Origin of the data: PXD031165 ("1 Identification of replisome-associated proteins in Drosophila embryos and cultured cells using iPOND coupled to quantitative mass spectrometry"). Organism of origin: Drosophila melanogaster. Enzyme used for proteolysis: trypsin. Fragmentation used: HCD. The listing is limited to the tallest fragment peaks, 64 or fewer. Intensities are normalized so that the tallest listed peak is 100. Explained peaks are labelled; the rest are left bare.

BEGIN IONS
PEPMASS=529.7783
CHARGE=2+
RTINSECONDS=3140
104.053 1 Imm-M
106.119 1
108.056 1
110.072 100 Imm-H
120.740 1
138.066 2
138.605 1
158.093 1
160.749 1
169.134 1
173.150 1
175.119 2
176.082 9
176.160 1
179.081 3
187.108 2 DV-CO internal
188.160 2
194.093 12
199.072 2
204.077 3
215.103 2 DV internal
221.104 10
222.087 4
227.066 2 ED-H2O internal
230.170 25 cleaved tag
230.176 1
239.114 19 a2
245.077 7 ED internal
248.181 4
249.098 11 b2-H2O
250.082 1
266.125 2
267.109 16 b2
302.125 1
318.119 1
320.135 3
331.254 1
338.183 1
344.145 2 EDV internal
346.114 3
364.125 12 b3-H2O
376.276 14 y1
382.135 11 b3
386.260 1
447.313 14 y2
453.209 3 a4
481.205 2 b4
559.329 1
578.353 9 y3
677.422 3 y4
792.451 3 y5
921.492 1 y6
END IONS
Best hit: HEDVMAK[TMT6plex]
Estimated confidence: 0.99
Mods: a TMT 6/10/11-plex tag on K7; Chemical formula: C42[13C]4H76N11[15N]O14S; Calculated monoisotopic mass: 1057.5429 Da; Precursor mass error: -0.8 ppm; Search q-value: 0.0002; Source protein: 26S proteasome non-ATPase regulatory subunit 1 (Rpn2, Q9V3P6); Position in protein: 737-743; Observed mass: 1057.542 Da; Residues the ladder does not order: none